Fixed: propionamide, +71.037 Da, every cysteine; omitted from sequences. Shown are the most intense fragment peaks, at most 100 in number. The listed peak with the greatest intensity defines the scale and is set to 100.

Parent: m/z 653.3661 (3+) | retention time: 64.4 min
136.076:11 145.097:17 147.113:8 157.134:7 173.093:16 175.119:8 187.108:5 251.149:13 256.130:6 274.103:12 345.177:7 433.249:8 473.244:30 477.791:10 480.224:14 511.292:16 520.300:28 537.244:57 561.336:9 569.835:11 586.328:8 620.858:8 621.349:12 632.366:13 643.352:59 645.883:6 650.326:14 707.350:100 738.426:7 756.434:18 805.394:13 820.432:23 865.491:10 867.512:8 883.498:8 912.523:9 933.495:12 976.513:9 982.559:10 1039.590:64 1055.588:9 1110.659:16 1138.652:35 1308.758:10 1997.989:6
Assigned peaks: 145.10 is a2 | 173.09 is b2 | 175.12 is y1 | 187.11 is internal-SV | 345.18 is y7-H2O 2+ | 433.25 is b9-H2O 2+ | 473.24 is y5-CH4SO | 480.22 is y4 | 511.29 is b11-H2O 2+ | 520.30 is b11 2+ | 537.24 is y5 | 569.84 is b12 2+ | 586.33 is y6-CH4SO | 643.35 is y7-CH4SO | 645.88 is b14-H2O 2+ | 650.33 is y6 | 707.35 is y7 | 756.43 is y8-CH4SO | 820.43 is y8 | 865.49 is b9-H2O | 883.50 is b9 | 912.52 is y10-CH4SO | 976.51 is y10 | 982.56 is b10 | 1039.59 is b11 | 1110.66 is a12 | 1138.65 is b12 | 1308.76 is b14
Proposed sequence: TALGRPISSVGVLGLGTM(ox)GR, near certain
PTMs: oxidation on M18; Calculated monoisotopic mass: 1957.0779 Da; Precursor error: -0.7 ppm; Bond coverage: 10 of 19; From protein: Peroxisomal bifunctional enzyme (EHHADH, A0AAA9SND8); Location: 291-310; Organism: Bos taurus; Precursor neutral mass: 1957.076 Da; Residues the ladder does not order: T1-A2, L3-S9, T17-G19

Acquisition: The sample was sourced from Bos taurus. Experimental condition: strain: German Holstein; material: kidney cortex and medulla; medium: total mixed ration, 15% crude protein. Protease for the digest: trypsin. The spectra were recorded on Q Exactive HF.